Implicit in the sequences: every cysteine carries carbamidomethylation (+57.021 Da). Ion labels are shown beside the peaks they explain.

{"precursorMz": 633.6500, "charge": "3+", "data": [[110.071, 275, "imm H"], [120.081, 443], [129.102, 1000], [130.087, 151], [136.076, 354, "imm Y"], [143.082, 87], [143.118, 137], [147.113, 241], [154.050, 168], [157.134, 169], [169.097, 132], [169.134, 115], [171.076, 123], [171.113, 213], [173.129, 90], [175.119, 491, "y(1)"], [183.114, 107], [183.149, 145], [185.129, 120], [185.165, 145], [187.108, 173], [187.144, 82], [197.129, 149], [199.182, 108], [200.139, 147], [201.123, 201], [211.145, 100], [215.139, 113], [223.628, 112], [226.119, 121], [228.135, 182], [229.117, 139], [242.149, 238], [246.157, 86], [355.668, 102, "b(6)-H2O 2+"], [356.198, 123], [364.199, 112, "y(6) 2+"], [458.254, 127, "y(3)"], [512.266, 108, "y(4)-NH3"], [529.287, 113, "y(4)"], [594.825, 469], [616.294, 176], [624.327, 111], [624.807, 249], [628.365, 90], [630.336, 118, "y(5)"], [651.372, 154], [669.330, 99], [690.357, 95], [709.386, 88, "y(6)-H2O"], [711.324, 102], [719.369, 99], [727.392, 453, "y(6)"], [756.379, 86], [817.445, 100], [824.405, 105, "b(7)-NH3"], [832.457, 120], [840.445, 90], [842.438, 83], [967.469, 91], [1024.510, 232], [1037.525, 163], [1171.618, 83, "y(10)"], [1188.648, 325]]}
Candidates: {"QYLEHGLETTPTAPWR": 0.90}
Molecular formula: C86H127N23O26 | Precursor mass error: -2.2 ppm | Explained intensity: 23% | Bonds covered: 6 of 15 | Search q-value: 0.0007 | Source protein: Serine/threonine-protein kinase SMG1 (SMG1, Q96Q15) | Protein positions: 1805-1820 | Protein's organism: Homo sapiens

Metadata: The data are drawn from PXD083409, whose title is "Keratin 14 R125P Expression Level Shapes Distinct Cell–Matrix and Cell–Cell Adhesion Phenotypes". Species of origin: Homo sapiens. The sample: material: integrin adhesion complexes from keratinocytes; time: 72 h culture; extract: DTBP-crosslinked integrin adhesion complex isolation, in-gel trypsin digestion. Enzyme used for proteolysis: trypsin. Measured on Q Exactive HF.